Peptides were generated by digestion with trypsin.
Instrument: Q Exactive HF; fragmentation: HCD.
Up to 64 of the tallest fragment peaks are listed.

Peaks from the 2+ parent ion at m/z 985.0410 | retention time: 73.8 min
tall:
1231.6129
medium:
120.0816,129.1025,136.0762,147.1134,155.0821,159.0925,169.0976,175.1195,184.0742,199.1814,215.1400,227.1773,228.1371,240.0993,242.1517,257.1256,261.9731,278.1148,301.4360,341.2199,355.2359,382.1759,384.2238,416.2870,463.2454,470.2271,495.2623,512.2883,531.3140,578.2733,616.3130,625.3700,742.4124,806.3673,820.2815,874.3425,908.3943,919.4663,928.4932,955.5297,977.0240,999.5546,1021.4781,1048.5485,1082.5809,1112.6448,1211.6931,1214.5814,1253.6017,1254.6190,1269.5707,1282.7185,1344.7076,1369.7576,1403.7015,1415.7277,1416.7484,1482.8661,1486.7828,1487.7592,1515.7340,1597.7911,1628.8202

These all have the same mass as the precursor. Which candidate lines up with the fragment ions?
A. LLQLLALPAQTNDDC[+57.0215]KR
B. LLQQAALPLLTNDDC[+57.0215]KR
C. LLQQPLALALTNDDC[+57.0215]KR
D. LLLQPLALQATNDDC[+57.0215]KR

Which one? B, LLQQAALPLLTNDDC[+57.0215]KR. The number of matched b and y ions is 7 for A, 14 for B, 9 for C and 6 for D.

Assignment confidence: 0.90
Peaks accounted for: 175.1195 -> y1 | 463.2454 -> y3 | 578.2733 -> y4 | 908.3943 -> y7 | 1021.4781 -> y8 | 1231.6129 -> y10 | 616.3130 -> y10++ | 1344.7076 -> y11 | 1415.7277 -> y12 | 1486.7828 -> y13 | 928.4932 -> y16++ | 227.1773 -> b2 | 355.2359 -> b3 | 625.3700 -> b6 | 1214.5814 -> y10-NH3 | 1597.7911 -> y14-NH3 | 199.1814 -> a2 | 215.1400 -> int(LT) | 242.1517 -> int(LQ) | 257.1256 -> int(QQ) | 384.2238 -> int(QAAL)